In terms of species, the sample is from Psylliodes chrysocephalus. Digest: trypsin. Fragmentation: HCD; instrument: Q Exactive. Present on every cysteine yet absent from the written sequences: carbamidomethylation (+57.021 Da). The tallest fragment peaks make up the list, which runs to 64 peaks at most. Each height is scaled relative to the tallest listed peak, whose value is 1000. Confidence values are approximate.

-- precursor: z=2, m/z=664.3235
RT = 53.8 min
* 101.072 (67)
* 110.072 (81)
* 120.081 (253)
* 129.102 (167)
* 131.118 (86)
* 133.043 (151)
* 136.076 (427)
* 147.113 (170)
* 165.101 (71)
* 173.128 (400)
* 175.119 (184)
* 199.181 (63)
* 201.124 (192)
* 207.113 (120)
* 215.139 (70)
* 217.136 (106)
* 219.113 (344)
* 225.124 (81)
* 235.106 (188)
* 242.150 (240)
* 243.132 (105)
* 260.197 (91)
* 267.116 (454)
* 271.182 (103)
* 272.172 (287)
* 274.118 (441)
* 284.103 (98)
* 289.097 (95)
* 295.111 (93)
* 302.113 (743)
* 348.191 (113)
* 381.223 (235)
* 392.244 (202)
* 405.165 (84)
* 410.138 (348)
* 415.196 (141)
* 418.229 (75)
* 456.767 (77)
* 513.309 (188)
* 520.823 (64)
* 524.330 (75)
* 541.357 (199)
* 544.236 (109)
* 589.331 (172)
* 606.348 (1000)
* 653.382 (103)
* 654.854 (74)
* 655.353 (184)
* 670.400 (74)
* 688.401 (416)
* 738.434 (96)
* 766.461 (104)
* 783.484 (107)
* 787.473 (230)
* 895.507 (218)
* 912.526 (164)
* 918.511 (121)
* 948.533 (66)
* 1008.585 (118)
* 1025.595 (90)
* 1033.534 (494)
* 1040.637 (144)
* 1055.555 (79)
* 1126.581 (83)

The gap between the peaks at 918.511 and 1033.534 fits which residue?
With a residue mass of 115.027, aspartate (D) matches the gap of 115.023.

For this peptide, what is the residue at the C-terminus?
Arginine (R)

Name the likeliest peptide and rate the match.
YMDMVVTEALR
Assignment confidence: 99%

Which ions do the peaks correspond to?
175.119 → y1
589.331 → y5
688.401 → y6
787.473 → y7
918.511 → y8
1033.534 → y9
295.111 → b2
410.138 → b3
267.116 → a2
136.076 → imm. Y

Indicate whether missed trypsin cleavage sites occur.
It has none.

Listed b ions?
b2 and b3.